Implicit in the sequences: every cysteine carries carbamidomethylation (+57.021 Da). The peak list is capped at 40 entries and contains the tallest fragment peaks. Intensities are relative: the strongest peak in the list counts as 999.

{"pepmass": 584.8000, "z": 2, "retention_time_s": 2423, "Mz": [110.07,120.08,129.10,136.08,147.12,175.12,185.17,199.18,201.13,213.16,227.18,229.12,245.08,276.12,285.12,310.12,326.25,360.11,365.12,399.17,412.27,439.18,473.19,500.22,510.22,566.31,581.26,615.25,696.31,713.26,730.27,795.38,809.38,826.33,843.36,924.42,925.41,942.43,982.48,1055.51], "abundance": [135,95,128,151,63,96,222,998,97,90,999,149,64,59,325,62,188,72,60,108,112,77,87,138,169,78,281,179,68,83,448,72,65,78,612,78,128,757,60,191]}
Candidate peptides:
1. ILVLDDTNHE, 99%
Explained intensity: 75%
From protein: 2',3'-cyclic-nucleotide 3'-phosphodiesterase (CNP, P09543)
Residues the ladder does not order: H9-E10
Matched peaks:
b2: 227.18
a2: 199.18
y8: 942.43
y7: 843.36
y6: 730.27
y2: 285.12
int LV-CO: 185.17
y9: 1055.51
b3: 326.25
y5: 615.25
int LD: 229.12
y4: 500.22
imm H: 110.07
y8-NH3: 925.41
y3: 399.17
int LD-CO: 201.13
int LV: 213.16
y8-H2O: 924.42
y7-NH3: 826.33

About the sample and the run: Sample from Homo sapiens. Dissociation method: HCD.